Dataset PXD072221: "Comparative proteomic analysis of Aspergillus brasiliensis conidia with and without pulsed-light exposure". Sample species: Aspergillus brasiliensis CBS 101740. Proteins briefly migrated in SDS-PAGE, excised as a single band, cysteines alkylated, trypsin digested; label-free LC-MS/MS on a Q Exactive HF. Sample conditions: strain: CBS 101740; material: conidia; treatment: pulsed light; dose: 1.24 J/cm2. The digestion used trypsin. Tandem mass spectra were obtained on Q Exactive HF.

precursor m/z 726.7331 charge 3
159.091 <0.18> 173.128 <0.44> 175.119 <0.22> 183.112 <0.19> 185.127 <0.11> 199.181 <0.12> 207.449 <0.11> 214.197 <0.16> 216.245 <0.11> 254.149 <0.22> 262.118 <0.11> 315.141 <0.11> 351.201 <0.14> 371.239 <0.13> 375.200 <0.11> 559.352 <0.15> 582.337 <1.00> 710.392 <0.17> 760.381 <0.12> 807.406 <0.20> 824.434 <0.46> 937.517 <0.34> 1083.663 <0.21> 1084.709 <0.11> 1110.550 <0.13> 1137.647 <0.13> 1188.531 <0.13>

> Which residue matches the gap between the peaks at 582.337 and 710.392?
The gap amounts to 128.055; the matching residue is glutamine (Q) at residue mass 128.059.

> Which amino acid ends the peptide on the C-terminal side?
Residue: arginine (R).

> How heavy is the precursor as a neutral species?
Taking the proton mass 1.00728 off the m/z and then multiplying by 3 gives 2177.177 Da.

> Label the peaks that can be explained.
175.119 y1 +R, 371.239 y3 +PV, 582.337 y5 +PN, 710.392 y6 +Q, 824.434 y7 +N, 937.517 y8 +L, 1137.647 y10 +SI, 185.127 b2 +LA, 760.381 b6, 807.406 y7-NH3, 262.118 int NF, 159.091 Imm-W

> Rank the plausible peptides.
LAWQNFPALSILNQPNPVR (0.99)

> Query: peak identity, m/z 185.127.
The peak at m/z 185.127 comes from b2, that is, the first 2 residues (LA), charge 1+.

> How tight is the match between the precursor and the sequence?
By calculation the m/z is 726.7321, which means an error of +1.3 ppm.